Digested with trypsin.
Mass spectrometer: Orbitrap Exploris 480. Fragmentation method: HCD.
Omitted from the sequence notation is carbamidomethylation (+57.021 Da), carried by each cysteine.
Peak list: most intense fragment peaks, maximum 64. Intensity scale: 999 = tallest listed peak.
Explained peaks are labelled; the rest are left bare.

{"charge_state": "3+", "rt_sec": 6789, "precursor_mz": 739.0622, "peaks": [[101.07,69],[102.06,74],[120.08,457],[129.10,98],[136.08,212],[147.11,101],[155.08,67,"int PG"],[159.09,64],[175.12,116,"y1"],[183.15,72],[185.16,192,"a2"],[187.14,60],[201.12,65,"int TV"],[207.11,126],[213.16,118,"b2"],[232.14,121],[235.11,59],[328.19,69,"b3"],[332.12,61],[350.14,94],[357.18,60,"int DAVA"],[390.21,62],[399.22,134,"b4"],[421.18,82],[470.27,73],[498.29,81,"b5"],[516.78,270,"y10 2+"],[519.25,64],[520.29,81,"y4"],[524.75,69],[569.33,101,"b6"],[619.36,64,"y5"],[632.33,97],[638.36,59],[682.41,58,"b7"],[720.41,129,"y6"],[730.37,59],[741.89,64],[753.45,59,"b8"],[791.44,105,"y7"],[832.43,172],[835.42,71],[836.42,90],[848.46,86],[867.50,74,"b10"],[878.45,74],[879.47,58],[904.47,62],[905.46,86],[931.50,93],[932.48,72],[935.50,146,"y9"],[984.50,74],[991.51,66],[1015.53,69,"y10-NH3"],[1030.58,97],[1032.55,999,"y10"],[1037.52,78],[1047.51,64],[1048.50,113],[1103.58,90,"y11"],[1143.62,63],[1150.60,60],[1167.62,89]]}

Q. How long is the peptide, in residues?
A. The peptide is 24 residues long.

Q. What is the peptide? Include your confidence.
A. VLDAVALAGGASSAPGSATVTLMR 99%

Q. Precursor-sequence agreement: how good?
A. m/z (calc) = 739.0632; error = -1.4 ppm.

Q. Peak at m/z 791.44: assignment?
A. m/z 791.44: y7, the last 7 residues (ATVTLMR), charge 1+.

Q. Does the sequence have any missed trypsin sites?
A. None were missed.